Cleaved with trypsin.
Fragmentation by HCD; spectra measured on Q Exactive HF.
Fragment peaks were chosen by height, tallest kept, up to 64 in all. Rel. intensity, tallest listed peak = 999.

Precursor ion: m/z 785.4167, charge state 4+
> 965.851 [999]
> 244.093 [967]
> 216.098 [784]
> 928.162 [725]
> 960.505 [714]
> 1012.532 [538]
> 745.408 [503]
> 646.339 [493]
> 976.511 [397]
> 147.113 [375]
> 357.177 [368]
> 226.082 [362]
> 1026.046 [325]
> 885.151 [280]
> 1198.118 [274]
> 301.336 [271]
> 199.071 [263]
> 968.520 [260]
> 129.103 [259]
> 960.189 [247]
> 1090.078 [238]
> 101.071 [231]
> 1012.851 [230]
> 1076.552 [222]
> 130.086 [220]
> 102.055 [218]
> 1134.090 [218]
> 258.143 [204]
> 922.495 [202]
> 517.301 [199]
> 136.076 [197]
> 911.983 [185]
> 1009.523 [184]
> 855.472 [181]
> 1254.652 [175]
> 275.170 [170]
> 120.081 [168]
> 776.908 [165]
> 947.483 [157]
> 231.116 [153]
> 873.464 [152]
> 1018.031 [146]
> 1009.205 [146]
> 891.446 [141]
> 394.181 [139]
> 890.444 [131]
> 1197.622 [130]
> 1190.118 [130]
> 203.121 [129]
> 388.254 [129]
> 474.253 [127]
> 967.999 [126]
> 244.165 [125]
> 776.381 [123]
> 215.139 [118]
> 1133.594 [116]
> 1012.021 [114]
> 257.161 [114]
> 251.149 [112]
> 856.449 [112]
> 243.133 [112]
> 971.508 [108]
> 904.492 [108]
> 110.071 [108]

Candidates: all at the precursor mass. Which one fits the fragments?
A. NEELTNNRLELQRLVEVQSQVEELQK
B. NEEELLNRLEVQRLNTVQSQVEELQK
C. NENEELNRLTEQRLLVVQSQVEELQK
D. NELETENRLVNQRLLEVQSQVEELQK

D
Matches (b and y ions) = 17 for A, 15 for B, 15 for C and 19 for D.

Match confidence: almost certain, 99%
Annotation:
* 101.071 = Imm-Q
* 102.055 = Imm-E
* 129.103 = y1-H2O
* 130.086 = y1-NH3
* 147.113 = y1
* 215.139 = int. EL-CO
* 216.098 = a2
* 226.082 = b2-H2O
* 243.133 = int. EL
* 244.093 = b2
* 257.161 = y2-H2O
* 258.143 = y2-NH3
* 275.170 = y2
* 357.177 = b3
* 388.254 = y3
* 517.301 = y4
* 646.339 = y5
* 745.408 = y6
* 856.449 = y7-NH3
* 873.464 = y7
* 885.151 = y22^3
* 911.983 = b15^2
* 928.162 = y23^3
* 960.505 = y8
* 965.851 = y24^3
* 967.999 = b16-NH3^2
* 976.511 = b16^2
* 1026.046 = b17^2
* 1090.078 = b18^2
* 1133.594 = b19^2
* 1134.090 = b19^2+i
* 1197.622 = b20^2
* 1198.118 = b20^2+i